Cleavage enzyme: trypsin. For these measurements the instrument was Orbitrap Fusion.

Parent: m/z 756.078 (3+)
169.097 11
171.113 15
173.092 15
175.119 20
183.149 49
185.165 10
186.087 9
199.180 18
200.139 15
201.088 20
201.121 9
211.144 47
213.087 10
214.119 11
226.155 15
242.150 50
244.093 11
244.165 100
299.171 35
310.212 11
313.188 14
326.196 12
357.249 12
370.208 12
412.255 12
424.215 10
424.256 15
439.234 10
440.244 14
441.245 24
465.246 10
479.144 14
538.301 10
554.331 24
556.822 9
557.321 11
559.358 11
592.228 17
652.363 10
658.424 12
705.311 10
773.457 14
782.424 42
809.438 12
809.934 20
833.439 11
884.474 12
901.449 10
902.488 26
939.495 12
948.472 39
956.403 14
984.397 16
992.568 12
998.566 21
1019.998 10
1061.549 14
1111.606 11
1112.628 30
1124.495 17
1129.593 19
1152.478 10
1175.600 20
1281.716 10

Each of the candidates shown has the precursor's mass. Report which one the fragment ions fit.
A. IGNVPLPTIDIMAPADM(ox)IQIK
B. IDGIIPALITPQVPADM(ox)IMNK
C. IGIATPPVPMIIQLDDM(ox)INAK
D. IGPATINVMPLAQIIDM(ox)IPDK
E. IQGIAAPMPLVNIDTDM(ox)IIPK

E fits best. Totals of matched b and y ions: 1 for A, 0 for B, 1 for C, 3 for D and 12 for E.

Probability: 99%
Peak annotations:
| m/z | ion |
|---|---|
| 244.165 | y2 +PK |
| 357.249 | y3 +I |
| 833.439 | y7 |
| 948.472 | y8 +D |
| 1061.549 | y9 +I |
| 1175.600 | y10 +N |
| 242.150 | b2 +IQ |
| 299.171 | b3 +G |
| 412.255 | b4 +I |
| 554.331 | b6 +AA |
| 782.424 | b8 +PM |
| 992.568 | b10 +PL |
| 226.155 | y2-H2O |
| 884.474 | y8-CH4SO |
| 1111.606 | y10-CH4SO |
| 310.212 | int. PLV |
| 313.188 | int. GIAA |
| 370.208 | int. QGIA |
| 424.256 | int. PLVN |
| 439.234 | int. PMPL |
| 479.144 | int. DTDM(ox) |
| 652.363 | int. PLVNID |